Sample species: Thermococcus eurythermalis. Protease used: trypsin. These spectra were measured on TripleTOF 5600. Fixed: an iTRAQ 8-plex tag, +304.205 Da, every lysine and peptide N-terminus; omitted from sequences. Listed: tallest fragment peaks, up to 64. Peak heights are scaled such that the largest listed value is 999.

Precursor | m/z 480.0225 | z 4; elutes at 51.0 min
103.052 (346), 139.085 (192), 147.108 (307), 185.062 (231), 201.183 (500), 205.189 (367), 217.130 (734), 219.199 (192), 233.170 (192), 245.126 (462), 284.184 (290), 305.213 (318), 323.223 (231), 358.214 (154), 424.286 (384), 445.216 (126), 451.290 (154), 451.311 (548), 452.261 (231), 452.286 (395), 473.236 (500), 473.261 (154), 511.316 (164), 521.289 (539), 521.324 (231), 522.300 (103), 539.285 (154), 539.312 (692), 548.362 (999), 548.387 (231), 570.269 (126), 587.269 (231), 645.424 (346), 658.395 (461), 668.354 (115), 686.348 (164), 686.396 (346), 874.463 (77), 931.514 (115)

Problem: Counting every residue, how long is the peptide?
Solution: 11 residues in total.

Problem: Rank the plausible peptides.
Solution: FSFPFIDNPPK - confident, 99%

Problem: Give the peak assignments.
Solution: 217.130 internal FP-CO, 245.126 internal FP, 305.213 tag ion, 323.223 y3²⁺, 358.214 internal PFI, 424.286 a1, 451.311 y1, 452.286 b1, 473.236 internal PFID, 511.316 a2, 521.289 b2-H2O, 522.300 b2-H2O 13C, 539.312 b2, 548.362 y2, 645.424 y3, 658.395 a3, 668.354 b3-H2O, 686.396 b3, 874.463 y5

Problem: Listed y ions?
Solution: y1, y2, y3 and y5.

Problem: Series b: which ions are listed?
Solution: b1, b2 and b3.

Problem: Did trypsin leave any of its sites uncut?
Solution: It has none.

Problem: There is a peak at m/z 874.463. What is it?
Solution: mz=874.463; ion=y5; description=the last 5 residues (DNPPK), charge 1+